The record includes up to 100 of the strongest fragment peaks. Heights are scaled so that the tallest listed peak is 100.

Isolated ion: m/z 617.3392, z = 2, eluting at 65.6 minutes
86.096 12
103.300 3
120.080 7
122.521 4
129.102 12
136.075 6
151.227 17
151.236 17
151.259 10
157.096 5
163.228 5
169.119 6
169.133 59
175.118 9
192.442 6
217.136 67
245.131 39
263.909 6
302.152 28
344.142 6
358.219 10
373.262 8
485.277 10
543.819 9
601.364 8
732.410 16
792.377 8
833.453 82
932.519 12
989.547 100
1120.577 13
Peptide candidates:
1) LMGVTMLDVVR (near certain)
Modifications: none
Theoretical neutral mass: 1232.6621 Da
Precursor mass error: +1.4 ppm
Intensity explained: 67%
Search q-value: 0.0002
Observed mass: 1232.664 Da
Order taken from the database: L7-V10
Annotated peaks:
86.096	imm(L/I)
129.102	internal GV-28
157.096	internal GV
175.118	y1
217.136	a2
245.131	b2
302.152	b3
601.364	y5
732.410	y6
833.453	y7
932.519	y8
989.547	y9
1120.577	y10

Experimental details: This sample is of Arabidopsis thaliana origin. Sample conditions: material: seedlings; time: 1 week old; genotype: gyf-1 complemented with pGYF1-GYF1-GFP; treatment: GFP-Trap pull-down; extract: GFP-Trap immunoprecipitate, on-bead digest. Protein cleavage by trypsin. The fragmentation method was HCD, and the measurements were made on Orbitrap Eclipse.